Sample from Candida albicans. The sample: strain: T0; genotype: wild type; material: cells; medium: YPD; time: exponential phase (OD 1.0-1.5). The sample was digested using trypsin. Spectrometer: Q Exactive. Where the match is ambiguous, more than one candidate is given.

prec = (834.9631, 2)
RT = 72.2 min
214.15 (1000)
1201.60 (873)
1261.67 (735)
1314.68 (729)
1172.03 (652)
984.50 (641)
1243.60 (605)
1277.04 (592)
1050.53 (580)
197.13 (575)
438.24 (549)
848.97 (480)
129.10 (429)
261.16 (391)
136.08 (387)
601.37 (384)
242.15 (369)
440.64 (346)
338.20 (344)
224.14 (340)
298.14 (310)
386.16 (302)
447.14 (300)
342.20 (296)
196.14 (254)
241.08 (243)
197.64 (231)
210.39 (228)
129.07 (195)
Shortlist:
#1 QILIDEINELNLNK (confidence 90%)
Modified residues: none; Chemical formula: C73H125N19O25; Share of listed intensity explained: 43%; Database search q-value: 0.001; Protein: J domain-containing protein (CAALFM_CR01560WA, Q5A9C3); Location: 148-161; Stretches of unproven order: Q1-I2, D5-E9, L10-L12, N13-K14
Peak annotations:
  129.10 y1-H2O
  214.15 a2
  224.14 b2-H2O
  242.15 b2
  261.16 y2
  338.20 b3-NH3
  342.20 int LID
  601.37 y5
  1050.53 b9-H2O
  1201.60 y10
  1314.68 y11